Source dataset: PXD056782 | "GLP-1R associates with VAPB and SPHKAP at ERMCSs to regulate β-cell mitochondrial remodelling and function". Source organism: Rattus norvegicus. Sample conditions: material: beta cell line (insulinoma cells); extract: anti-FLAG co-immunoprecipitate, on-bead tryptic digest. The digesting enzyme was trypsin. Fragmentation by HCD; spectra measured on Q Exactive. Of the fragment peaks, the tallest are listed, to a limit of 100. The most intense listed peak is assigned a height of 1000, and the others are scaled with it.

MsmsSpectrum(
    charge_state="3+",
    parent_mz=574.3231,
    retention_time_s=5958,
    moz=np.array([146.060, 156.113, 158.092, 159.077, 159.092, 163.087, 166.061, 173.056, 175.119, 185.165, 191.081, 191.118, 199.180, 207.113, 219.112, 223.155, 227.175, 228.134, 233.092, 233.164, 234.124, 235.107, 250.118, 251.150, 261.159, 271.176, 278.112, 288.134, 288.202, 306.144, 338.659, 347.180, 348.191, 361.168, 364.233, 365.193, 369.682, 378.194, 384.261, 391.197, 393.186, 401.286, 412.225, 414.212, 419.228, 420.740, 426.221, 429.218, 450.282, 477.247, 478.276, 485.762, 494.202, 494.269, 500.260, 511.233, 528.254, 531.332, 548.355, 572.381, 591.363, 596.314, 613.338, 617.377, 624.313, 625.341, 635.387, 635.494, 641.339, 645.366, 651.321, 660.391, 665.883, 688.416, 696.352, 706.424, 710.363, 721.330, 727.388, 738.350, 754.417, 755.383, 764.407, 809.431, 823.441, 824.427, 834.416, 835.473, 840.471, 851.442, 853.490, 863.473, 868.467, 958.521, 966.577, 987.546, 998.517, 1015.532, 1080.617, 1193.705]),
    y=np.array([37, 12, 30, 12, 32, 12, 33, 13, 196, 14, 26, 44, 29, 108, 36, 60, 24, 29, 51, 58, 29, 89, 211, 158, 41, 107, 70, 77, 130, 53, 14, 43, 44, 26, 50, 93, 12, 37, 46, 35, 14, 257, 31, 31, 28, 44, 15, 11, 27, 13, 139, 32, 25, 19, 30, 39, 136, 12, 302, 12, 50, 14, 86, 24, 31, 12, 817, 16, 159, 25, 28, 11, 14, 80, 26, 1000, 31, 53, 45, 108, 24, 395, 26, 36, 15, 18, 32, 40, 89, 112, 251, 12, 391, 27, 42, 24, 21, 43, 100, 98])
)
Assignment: NYIHLNLFASFILR, probability 0.99
Modified residues: none | Molecular formula: C83H125N21O19 | Intensity explained: 85% | Bond coverage: 12 of 13 | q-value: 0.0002 | Measured neutral mass: 1719.947 Da | Stretches of unproven order: N1-Y2
Fragment ions: 175.12 -> y1; 288.20 -> y2; 401.29 -> y3; 548.36 -> y4; 635.39 -> y5; 706.42 -> y6; 853.49 -> y7; 966.58 -> y8; 1080.62 -> y9; 1193.71 -> y10; 665.88 -> y11++; 278.11 -> b2; 391.20 -> b3; 528.25 -> b4; 641.34 -> b5; 755.38 -> b6; 378.19 -> b6++; 868.47 -> b7; 1015.53 -> b8; 158.09 -> y1-NH3; 271.18 -> y2-NH3; 384.26 -> y3-NH3; 531.33 -> y4-NH3; 617.38 -> y5-H2O; 688.42 -> y6-H2O; 511.23 -> b4-NH3; 624.31 -> b5-NH3; 738.35 -> b6-NH3; 369.68 -> b6-NH3++; 851.44 -> b7-NH3; 426.22 -> b7-NH3++; 250.12 -> a2; 500.26 -> a4; 727.39 -> a6; 840.47 -> a7; 987.55 -> a8; 159.08 -> int. AS; 191.12 -> int. FA-CO; 199.18 -> int. IL-CO; 207.11 -> int. SF-CO; 219.11 -> int. FA; 223.16 -> int. IH-CO; 227.18 -> int. IL; 228.13 -> int. LN; 233.16 -> int. LF-CO; 235.11 -> int. SF; 251.15 -> int. IH; 261.16 -> int. LF; 288.13 -> int. FAS-H2O; 306.14 -> int. FAS; 348.19 -> int. SFI; 364.23 -> int. IHL; 365.19 -> int. HLN; 414.21 -> int. YIH; 419.23 -> int. LFAS; 478.28 -> int. IHLN